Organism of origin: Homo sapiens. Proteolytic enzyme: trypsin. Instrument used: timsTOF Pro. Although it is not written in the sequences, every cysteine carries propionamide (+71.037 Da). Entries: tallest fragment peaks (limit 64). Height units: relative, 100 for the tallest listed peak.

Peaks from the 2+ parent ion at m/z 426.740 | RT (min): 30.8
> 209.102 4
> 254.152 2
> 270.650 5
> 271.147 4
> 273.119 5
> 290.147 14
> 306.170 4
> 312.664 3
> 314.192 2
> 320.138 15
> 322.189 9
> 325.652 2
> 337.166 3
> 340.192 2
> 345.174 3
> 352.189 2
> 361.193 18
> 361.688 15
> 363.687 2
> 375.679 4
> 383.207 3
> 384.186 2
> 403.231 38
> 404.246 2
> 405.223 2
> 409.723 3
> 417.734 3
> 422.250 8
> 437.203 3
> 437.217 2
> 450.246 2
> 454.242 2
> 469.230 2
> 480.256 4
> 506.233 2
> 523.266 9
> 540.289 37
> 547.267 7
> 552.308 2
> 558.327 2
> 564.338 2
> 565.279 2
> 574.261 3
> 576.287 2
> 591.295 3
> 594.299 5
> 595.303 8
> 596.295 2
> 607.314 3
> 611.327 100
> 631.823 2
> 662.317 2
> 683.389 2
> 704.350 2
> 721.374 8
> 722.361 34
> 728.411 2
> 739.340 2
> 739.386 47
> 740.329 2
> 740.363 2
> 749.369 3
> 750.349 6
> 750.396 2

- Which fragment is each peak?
  611.327 y5+, 739.386 y6+, 403.231 y3+, 540.289 y4+, 722.361 y6-NH3+, 361.193 y6-H2O++, 290.147 y2+, 322.189 int(AHI), 523.266 y4-NH3+, 721.374 y6-H2O+, 422.250 a4+, 594.299 y5-NH3+, 273.119 y2-NH3+, 270.650 y4++, 306.170 y5++, 209.102 int(AH), 417.734 p-H2O++, 437.217 int(AHID), 450.246 b4+

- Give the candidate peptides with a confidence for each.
  IQAHIDR
Estimated probability: 0.99

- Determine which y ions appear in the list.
  y2, y3, y4, y5 and y6.

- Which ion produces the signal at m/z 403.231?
  The signal at m/z 403.231 is annotated y3+: the last 3 residues (IDR), charge 1+.

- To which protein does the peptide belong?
  Protein kinase C beta type (PRKCB, P05771), residues 164 to 170.

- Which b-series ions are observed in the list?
  b4.